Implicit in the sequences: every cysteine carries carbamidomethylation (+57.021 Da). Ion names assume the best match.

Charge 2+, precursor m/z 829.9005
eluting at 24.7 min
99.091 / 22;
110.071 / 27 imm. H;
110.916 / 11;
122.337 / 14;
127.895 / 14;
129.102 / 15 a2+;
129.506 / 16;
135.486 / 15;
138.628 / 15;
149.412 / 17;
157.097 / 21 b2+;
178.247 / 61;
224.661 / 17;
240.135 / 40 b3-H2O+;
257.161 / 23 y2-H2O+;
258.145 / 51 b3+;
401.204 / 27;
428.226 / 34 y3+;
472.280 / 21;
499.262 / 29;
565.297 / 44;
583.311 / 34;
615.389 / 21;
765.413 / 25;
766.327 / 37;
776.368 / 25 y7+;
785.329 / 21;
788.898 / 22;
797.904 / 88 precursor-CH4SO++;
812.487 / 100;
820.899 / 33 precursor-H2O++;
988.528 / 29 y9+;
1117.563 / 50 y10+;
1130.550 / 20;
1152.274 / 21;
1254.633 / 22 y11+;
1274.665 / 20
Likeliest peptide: GVTM(+15.99)HEVIGGFSH(+15.99)QK
ID confidence: 65%
Measured neutral mass: 1657.786 Da

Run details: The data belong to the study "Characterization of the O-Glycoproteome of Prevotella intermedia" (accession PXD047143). The material is from Prevotella intermedia ATCC 25611 = DSM 20706. Sample details: strain: ATCC 25611. The digesting enzyme was trypsin. Instrument: Orbitrap Fusion Lumos.